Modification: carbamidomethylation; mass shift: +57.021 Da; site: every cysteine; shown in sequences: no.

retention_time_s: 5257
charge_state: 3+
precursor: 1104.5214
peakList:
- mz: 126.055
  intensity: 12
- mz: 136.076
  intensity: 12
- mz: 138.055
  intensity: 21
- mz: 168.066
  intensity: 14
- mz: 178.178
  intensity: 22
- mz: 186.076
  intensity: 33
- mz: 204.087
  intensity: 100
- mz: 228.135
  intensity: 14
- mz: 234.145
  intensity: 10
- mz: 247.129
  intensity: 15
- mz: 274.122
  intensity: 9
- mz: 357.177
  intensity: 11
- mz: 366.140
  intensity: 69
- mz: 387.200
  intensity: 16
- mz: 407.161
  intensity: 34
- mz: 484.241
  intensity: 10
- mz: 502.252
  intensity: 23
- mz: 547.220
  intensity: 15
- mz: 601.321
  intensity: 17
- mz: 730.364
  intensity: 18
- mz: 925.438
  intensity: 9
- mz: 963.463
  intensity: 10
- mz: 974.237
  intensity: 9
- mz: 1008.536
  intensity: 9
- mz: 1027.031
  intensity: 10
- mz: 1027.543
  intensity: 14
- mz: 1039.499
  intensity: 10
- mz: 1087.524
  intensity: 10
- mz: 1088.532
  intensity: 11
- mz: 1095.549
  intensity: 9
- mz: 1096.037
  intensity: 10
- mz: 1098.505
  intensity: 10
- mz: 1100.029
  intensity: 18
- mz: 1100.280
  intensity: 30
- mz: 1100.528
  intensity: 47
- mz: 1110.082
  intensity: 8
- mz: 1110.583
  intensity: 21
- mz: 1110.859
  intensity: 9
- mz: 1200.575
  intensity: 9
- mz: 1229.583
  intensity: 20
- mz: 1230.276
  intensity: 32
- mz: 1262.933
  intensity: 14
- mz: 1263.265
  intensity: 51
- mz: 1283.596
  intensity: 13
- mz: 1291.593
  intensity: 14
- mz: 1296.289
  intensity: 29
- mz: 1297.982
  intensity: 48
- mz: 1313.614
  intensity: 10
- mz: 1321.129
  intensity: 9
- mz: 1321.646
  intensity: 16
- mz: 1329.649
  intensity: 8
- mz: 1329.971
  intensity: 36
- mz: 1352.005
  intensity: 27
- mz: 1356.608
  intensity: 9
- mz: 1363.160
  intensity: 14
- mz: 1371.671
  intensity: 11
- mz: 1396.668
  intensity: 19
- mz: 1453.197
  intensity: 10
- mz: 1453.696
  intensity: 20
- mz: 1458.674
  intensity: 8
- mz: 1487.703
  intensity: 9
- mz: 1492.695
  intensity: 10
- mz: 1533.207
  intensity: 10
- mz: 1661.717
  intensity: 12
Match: VSDTVVEPYNATLSVHQLVENTDETYCID (prob. 0.90)
Modified residues: only the fixed ones | Molecular formula: C142H219N35O54S | Monoisotopic mass: 3310.5187 Da | Intensity explained: 20% | Cleavages seen: 8 of 28 | Cleavage: one end was not made by the enzyme
Annotation: imm(Y) at 136.08, y2 at 247.13, y3 at 407.16, b5-H2O at 484.24, b5 at 502.25, b6 at 601.32, b7 at 730.36, b19++ at 1027.03, prec-H2O+++ at 1098.51, y22++ at 1291.59, b24++ at 1321.13, b25-NH3++ at 1363.16, b25++ at 1371.67, b26++ at 1453.20, b26++ isotope at 1453.70, b27++ at 1533.21

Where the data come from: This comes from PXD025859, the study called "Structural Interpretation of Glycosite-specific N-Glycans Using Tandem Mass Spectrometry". Recorded for this sample: organism: Mus musculus; material: brain; treatment: sialidase. Proteins were cut into peptides with trypsin. Run on Orbitrap Fusion Lumos, fragmented with HCD.